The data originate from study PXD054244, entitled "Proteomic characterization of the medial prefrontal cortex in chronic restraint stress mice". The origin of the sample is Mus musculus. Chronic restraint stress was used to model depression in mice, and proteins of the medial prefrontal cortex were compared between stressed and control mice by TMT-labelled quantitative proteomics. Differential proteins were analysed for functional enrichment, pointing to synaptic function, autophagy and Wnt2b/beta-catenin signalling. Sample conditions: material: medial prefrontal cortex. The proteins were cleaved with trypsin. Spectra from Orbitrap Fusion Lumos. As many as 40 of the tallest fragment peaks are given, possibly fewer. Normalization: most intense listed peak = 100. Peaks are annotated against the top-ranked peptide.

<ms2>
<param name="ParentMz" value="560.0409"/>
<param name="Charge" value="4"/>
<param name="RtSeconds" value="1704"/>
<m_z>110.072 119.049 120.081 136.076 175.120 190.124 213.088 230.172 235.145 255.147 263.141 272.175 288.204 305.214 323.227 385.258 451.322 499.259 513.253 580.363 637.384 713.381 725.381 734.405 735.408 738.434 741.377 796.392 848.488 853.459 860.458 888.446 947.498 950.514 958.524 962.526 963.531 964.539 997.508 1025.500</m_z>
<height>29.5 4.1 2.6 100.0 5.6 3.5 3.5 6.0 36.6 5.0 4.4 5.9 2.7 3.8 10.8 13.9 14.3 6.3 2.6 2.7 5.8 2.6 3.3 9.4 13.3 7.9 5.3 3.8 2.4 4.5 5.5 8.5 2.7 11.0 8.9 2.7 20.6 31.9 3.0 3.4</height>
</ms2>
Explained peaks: 451.322 -> y1 | 580.363 -> y2 | 637.384 -> y3 | 738.434 -> y4 | 853.459 -> y5 | 950.514 -> y6 | 213.088 -> int(PD) | 235.145 -> int(VY-CO) | 263.141 -> int(VY) | 110.072 -> imm H | 120.081 -> imm F | 136.076 -> imm Y | 305.214 -> intact tag
Assignment: [TMTpro]-YVYDSAFHPDTGEK[TMTpro] (0.90)
Monoisotopic mass: 2236.1297 Da | Mass error: +2.1 ppm | Share of listed intensity explained: 54% | Bonds covered: 6 of 13 | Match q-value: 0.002 | Protein's organism: Mus musculus